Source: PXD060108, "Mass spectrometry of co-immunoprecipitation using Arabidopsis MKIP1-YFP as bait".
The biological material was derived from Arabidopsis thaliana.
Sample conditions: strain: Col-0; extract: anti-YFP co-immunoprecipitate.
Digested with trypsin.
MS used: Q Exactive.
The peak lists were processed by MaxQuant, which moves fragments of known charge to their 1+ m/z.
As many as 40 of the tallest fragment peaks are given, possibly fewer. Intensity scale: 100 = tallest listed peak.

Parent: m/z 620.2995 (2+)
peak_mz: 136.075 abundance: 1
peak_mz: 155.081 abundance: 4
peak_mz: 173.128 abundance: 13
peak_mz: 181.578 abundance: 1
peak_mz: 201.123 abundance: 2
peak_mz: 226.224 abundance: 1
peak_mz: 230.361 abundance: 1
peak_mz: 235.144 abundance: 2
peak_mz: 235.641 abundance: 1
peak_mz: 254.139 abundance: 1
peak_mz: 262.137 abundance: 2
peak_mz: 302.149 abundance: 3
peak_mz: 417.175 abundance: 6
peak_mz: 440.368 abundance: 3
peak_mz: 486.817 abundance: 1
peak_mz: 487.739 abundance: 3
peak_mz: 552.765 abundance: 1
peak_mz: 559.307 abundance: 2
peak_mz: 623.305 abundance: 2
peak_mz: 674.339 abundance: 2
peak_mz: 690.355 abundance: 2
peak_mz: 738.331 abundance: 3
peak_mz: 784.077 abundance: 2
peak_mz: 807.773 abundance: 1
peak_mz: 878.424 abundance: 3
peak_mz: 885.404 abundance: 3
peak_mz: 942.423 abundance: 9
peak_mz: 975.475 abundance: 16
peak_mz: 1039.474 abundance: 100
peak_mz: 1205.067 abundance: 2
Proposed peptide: TVPGFDTIM(ox)DK
P(correct): 0.99
Chemical formula: C54H86N12O19S
Precursor error: -0.7 ppm
Explained intensity: 87%
Neutral mass: 1238.584 Da
Identified fragments: 1039.47 is y9, 975.48 is y9-64, 173.13 is a2, 942.42 is y8, 417.18 is int. PGFD, 155.08 is int. PG, 738.33 is y6, 885.40 is y7, 302.15 is int. PGF, 878.42 is y8-64, 623.31 is y5, 262.14 is y2, 559.31 is y5-64, 674.34 is y6-64, 201.12 is b2